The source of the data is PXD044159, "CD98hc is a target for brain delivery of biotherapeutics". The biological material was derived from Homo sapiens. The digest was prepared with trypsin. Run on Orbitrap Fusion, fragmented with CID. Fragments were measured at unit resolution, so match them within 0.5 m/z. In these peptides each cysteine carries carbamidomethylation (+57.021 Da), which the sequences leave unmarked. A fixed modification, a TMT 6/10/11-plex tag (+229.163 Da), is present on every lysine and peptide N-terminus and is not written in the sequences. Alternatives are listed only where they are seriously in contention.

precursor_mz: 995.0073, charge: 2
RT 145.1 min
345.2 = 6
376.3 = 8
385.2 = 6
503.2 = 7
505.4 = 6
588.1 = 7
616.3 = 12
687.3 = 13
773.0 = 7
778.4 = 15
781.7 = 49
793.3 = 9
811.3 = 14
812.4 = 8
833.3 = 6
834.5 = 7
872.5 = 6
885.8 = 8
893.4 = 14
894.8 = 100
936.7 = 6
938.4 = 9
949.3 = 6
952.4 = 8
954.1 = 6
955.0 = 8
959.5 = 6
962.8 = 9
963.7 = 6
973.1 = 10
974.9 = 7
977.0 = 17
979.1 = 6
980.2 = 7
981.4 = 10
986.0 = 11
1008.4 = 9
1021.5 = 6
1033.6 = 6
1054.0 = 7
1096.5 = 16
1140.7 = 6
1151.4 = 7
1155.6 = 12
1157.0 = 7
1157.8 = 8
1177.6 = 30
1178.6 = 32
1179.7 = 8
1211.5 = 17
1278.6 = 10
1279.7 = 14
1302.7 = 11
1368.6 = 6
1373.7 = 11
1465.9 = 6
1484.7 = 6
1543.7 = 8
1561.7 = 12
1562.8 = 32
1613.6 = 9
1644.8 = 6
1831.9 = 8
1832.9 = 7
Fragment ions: y1 +K (376.3) | y2 +E (505.4) | y4 +CI (778.4) | y5 +D (893.4) | y6 +D (1008.4) | y7 +F (1155.6) | y8 +F (1302.7) | y9 +A (1373.7) | y11 +GL (1543.7) | y12 +T (1644.8) | b1 +D (345.2) | b3 +TG (503.2) | b4 +L (616.3) | b5 +A (687.3) | b6 +F (834.5) | b7 +F (981.4) | b8 +D (1096.5) | b9 +D (1211.5) | b11 +CI (1484.7) | b12 +E (1613.6) | parent-H2O++ (986.0)
Match: DTGLAFFDDCIEK
ID confidence: 99%
Modifications: only the fixed ones
Elemental formula: C83[13C]8H139N17[15N]2O28S
Theoretical neutral mass: 1987.9967 Da
Error: +1.7 ppm
Share of listed intensity explained: 28%
Protein match: DENN domain-containing protein 4C (DENND4C, Q5VZ89)
Location: 639-651
Species: Homo sapiens
Measured neutral mass: 1988.000 Da